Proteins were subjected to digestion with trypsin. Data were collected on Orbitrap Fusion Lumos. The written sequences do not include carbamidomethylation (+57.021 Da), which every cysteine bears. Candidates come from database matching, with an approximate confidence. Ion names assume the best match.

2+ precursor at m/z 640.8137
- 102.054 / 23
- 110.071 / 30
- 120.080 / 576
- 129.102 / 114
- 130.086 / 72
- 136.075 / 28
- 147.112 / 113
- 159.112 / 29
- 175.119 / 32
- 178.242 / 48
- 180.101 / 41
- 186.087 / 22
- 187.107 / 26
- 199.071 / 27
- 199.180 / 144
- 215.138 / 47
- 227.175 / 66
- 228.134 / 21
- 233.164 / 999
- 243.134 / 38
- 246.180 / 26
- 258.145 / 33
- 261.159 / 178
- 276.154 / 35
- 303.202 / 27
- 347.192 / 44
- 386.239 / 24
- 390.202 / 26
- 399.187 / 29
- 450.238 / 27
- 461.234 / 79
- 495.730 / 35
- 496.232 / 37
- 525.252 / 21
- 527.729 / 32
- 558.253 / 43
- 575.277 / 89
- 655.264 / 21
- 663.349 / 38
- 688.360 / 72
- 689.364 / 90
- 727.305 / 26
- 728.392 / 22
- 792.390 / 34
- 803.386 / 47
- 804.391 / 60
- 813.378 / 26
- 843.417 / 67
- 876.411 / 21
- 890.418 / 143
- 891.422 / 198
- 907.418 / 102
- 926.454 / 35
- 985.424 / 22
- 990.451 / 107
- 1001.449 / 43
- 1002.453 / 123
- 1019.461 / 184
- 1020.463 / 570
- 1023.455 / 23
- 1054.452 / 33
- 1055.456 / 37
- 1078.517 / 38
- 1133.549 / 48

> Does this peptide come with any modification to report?
Yes, the peptide carries oxidation on M3 and oxidation on M8.

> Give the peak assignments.
a2 at 199.180, y1-H2O at 129.102, y1 at 147.112, y9-CH4SO at 990.451, y8 at 907.418, y1-NH3 at 130.086, y8-CH4SO at 843.417, b2 at 227.175, y6 at 663.349, y9-CH4SO++ isotope at 496.232, y9 isotope at 1055.456, y9-CH4SO++ at 495.730, y7 at 792.390, y9 at 1054.452, y9++ at 527.729, y4 at 450.238, y3 at 303.202, y2 at 246.180, b7-H2O at 813.378, y4-CH4SO at 386.239, E immonium at 102.054, y7-CH4SO at 728.392

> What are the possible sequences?
LLM[+15.9949]DENVM[+15.9949]GVK (98%)
Likely co-fragmented peptide: FIESDLNNAEK (2+), giving b2 at 261.159, y2 at 276.154, y3 at 347.192, b3 at 390.202, y4 at 461.234, y5 at 575.277, y6 at 688.360, y7 at 803.386, y8 at 890.418, y9 at 1019.461